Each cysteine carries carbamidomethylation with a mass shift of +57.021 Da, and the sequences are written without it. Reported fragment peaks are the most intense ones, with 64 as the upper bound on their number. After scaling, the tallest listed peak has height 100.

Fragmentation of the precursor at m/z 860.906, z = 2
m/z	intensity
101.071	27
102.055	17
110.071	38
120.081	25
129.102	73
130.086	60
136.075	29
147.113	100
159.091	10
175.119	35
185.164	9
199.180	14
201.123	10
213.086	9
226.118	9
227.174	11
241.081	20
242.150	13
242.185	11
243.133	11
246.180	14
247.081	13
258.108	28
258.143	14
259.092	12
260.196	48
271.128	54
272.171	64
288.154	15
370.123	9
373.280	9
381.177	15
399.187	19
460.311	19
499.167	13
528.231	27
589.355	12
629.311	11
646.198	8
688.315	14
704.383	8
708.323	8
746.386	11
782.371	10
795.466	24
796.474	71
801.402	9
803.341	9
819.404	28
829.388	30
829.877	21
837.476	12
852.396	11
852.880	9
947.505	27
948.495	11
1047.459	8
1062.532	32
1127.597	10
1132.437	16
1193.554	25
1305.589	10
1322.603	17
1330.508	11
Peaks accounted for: 147.113 y_1+ +K, 260.196 y_2+ +I, 373.280 y_3+ +L, 460.311 y_4+ +S, 589.355 y_5+ +E, 704.383 y_6+ +D, 819.404 y_7+ +D, 947.505 y_8+ +K, 1062.532 y_9+ +D, 1193.554 y_10+ +M, 1322.603 y_11+ +E, 782.371 y_13++ +LQ, 271.128 b_2+ +[Formyl]-EL, 399.187 b_3+ +Q, 528.231 b_4+ +E, 1132.437 b_9+, 129.102 y_1-H2O+, 130.086 y_1-NH3+, 242.185 y_2-H2O+, 801.402 y_7-H2O+, 1305.589 y_11-NH3+, 381.177 b_3-H2O+, 1330.508 b_11-H2O+, 243.133 a_2+, 852.396 prec-NH3++, 199.180 LI-CO internal, 201.123 SL internal, 227.174 LI internal, 242.150 LQ internal, 258.108 QE internal, 101.071 imm Q, 102.055 imm E
Assignment: [Formyl]-ELQEMDKDDESLIK
Chance of being right: 90%
Modified residues: formylation on the N-terminus; Molecular formula: C71H117N17O30S; Monoisotopic mass: 1719.7873 Da; Cleavages seen: 13 of 13; Source protein: Rho GDP-dissociation inhibitor 2 (ARHGDIB, P52566); Location: 34-47; Measured neutral mass: 1719.797 Da

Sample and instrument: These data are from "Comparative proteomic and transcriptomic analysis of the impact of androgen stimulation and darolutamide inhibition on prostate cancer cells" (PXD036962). Biological source: Homo sapiens. The sample: strain: VCaP; material: prostate cancer cell line. The digest was prepared with trypsin. The measurements used Q Exactive Plus as the mass spectrometer and HCD for fragmentation.